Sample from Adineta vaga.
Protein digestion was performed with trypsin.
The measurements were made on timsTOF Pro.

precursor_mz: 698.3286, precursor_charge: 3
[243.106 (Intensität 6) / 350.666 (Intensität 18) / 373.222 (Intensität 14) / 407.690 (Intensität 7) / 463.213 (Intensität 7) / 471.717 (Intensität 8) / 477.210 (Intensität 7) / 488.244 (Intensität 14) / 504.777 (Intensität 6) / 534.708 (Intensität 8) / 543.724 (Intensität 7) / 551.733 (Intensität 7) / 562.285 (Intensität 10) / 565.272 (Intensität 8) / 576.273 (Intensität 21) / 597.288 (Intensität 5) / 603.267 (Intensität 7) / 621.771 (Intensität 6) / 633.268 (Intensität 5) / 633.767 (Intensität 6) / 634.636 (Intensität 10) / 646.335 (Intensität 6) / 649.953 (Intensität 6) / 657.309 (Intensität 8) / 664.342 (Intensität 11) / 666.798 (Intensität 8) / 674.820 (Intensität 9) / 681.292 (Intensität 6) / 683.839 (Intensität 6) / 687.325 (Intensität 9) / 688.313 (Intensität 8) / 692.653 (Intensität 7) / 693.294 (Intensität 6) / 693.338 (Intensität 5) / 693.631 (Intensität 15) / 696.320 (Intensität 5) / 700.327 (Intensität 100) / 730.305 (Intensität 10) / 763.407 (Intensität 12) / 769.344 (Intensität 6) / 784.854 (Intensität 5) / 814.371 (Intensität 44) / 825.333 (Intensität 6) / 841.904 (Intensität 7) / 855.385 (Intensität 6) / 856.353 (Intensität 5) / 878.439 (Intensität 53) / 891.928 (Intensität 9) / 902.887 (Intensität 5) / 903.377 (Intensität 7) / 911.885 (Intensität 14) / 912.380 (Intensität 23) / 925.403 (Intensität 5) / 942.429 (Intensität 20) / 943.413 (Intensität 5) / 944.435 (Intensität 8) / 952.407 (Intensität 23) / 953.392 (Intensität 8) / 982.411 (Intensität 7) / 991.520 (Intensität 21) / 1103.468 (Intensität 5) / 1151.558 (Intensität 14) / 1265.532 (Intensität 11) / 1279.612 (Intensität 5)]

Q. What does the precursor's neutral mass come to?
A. It comes to 2091.964 Da, via (m/z − 1.00728) × 3.

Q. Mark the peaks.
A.
y3+ +PTR	373.222
y4+ +D	488.244
y5+ +D	603.267
y6+ +P	700.327
y6++	350.666
y7+ +N	814.371
y7++	407.690
y8+ +Q	942.429
y8++	471.717
y9++ +C[+57.0215]	551.733
b6+	565.272
b7+ +V	664.342
b8+ +V	763.407
b9+ +D	878.439
b10+ +L	991.520
b11+ +C[+57.0215]	1151.558
b11++	576.273
b12+ +Q	1279.612
y8-NH3+	925.403
b7-H2O+	646.335
precursor-NH3+++	692.653

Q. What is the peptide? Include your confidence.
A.
1. SSHPGVVVDLC[+57.0215]QNPDDPTR (prob. 99%)

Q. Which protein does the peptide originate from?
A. V-SNARE coiled-coil homology domain-containing protein (EDS130_LOCUS10588, A0A814AVR3, Adineta ricciae), residues 179 to 197; the same sequence is also encoded elsewhere (other genes: 9).

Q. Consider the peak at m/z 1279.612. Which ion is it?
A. mz=1279.612; ion=b12+; description=the first 12 residues (SSHPGVVVDLCQ), charge 1+